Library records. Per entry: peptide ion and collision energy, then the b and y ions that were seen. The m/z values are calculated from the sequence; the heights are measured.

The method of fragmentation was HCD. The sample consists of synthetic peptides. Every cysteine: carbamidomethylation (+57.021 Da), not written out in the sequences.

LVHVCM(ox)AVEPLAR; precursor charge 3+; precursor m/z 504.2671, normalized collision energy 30
175.119 9 y(1)
228.650 16 y(4)(2+)
246.156 8 y(2)
305.163 5 b(5)(2+)
350.219 6 b(3)
359.240 8 y(3)
378.680 27 b(6)(2+)
414.199 21 b(7)(2+)
449.287 5 b(4)
456.293 100 y(4)
463.733 2 b(8)(2+)
585.336 62 y(5)
609.318 9 b(5)
684.404 15 y(6)
755.441 5 y(7)
756.353 15 b(6)
827.390 42 b(7)
926.459 9 b(8)
1055.501 3 b(9)

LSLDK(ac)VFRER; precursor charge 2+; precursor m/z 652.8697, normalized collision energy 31
175.119 26 y(1)
201.123 10 b(2)
304.162 6 y(2)
429.234 3 b(4)
438.756 100 y(6)(2+)
460.263 1 y(3)
496.270 7 y(7)(2+)
552.812 10 y(8)(2+)
596.328 16 y(9)(2+)
599.340 2 b(5)
607.331 4 y(4)
698.408 2 b(6)
706.399 3 y(5)
876.505 2 y(6)
991.532 2 y(7)
1001.578 4 b(8)
1104.616 1 y(8)
1130.620 15 b(9)

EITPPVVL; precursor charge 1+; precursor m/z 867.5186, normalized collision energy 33
231.170 2 y(2)
344.182 1 b(3)
427.292 7 y(4)
524.344 100 y(5)
538.287 1 b(5)
625.392 4 y(6)
637.356 2 b(6)
736.424 2 b(7)

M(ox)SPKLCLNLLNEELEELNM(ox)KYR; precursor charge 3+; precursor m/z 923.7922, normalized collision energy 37
175.119 76 y(1)
235.075 81 b(2)
338.182 54 y(2)
367.172 15 b(6)(2+)
420.723 12 y(6)(2+)
423.714 12 b(7)(2+)
460.222 13 b(4)
466.277 28 y(3)
480.736 78 b(8)(2+)
537.278 91 b(9)(2+)
549.766 12 y(8)(2+)
573.307 35 b(5)
606.308 13 y(9)(2+)
613.313 15 y(4)
650.841 13 b(11)(2+)
715.363 21 b(12)(2+)
727.356 49 y(5)
733.337 29 b(6)
840.440 68 y(6)
846.421 49 b(7)
960.464 100 b(8)
962.478 25 y(15)(2+)
969.482 56 y(7)
1073.548 59 b(9)
1098.525 50 y(8)
1186.632 15 b(10)
1300.675 13 b(11)
1340.651 29 y(10)
1469.694 15 y(11)
1583.737 22 y(12)
1923.948 10 y(15)

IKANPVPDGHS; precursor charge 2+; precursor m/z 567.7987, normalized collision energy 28
242.186 52 b(2)
243.109 7 y(2)
300.130 24 y(3)
313.223 15 b(3)
354.669 4 y(7)(2+)
415.157 3 y(4)
427.266 27 b(4)
511.257 51 y(10)(2+)
512.210 100 y(5)
515.277 40 b(10)(2+)
611.278 6 y(6)
623.388 22 b(6)
708.331 65 y(7)
822.374 19 y(8)
835.467 11 b(8)
892.489 6 b(9)
893.411 57 y(9)